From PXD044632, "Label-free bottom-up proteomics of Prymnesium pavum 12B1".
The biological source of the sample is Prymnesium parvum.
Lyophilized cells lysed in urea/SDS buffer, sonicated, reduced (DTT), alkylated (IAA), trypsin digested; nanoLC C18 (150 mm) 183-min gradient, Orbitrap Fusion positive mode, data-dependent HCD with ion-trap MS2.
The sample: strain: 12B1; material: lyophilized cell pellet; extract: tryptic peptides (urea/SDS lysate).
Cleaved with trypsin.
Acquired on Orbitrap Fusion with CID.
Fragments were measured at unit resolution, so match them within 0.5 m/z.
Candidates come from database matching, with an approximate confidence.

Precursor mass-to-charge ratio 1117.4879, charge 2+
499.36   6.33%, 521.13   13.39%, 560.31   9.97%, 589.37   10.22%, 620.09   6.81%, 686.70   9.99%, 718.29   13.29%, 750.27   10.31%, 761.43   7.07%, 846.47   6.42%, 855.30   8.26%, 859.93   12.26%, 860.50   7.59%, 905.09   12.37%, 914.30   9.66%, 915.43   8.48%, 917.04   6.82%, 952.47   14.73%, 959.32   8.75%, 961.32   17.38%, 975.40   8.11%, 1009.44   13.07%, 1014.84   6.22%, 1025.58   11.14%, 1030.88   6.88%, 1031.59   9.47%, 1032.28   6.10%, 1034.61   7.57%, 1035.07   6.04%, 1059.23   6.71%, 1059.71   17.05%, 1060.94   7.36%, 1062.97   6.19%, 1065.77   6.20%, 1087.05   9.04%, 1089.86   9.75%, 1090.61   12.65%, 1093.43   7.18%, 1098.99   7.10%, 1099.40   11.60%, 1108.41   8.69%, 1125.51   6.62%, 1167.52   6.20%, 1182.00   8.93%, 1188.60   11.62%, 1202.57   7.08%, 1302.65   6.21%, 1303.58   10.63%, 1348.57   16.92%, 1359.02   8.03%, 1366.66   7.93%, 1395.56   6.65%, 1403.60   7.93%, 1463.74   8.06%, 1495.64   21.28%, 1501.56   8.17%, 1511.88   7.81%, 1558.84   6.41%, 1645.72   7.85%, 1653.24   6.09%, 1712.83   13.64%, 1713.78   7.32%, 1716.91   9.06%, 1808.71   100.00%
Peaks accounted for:
589.37: y5
718.29: y6
855.30: y7
1059.71: y9
1188.60: y10
1348.57: y11
1495.64: y12
1808.71: y15
905.09: y15^2
961.32: y16^2
1025.58: y18^2
1645.72: b15
1716.91: b16
952.47: y16-H2O^2
1108.41: precursor-H2O^2
Candidates:
1) [Acetyl]-AAGALPESFC[Carbamidomethyl]EGFHEADEVR (99%)
Modifications: acetylation on the N-terminus and carbamidomethylation on C10; Formula: C96H140N26O34S; Monoisotopic mass: 2232.9746 Da; Intensity explained: 41%; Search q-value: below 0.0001; Taxon: Prymnesium parvum; Order not fixed by the main ion series: A1-A2, G3-A4, P6-S8, G12-F13, D17-R20